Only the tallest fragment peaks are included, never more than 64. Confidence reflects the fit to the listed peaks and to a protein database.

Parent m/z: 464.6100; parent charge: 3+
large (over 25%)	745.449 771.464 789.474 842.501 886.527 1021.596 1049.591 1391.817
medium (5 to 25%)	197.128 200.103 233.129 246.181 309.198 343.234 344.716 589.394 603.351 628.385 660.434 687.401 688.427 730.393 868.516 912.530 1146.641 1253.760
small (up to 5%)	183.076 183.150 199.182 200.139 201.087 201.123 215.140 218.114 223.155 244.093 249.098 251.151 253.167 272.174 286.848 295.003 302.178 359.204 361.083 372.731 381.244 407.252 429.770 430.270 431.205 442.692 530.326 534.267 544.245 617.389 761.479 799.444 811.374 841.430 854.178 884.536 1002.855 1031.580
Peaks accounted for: 246.181 (y(2) +VK); 343.234 (y(3) +P); 603.351 (y(5) +PY); 302.178 (y(5)++); 251.151 (b(2) +HL); 407.252 (b(3) +R); 617.389 (b(5) +PI); 309.198 (b(5)++); 688.427 (b(6) +A); 344.716 (b(6)++); 789.474 (b(7) +T); 886.527 (b(8) +P); 1049.591 (b(9) +Y); 1146.641 (b(10) +P); 771.464 (b(7)-H2O); 868.516 (b(8)-H2O); 1031.580 (b(9)-H2O); 223.155 (a(2)); 589.394 (a(5)); 660.434 (a(6)); 761.479 (a(7)); 1021.596 (a(9)); 1391.817 (parent); 197.128 (internal PV)
Assignment: HLRPIATPYPVK
ID confidence: very strong
Also possible: nothing close
Elemental formula: C66H106N18O15; Precursor mass error: -0.2 ppm; Explained intensity: 68%; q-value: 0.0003

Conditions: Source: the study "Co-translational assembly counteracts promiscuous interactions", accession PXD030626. Source organism: Saccharomyces cerevisiae. The sample: material: affinity pull-down eluate. The sample was digested using trypsin. The instrument in this experiment was Orbitrap Fusion Lumos. The software merged each recognised isotope cluster into one peak at charge 1.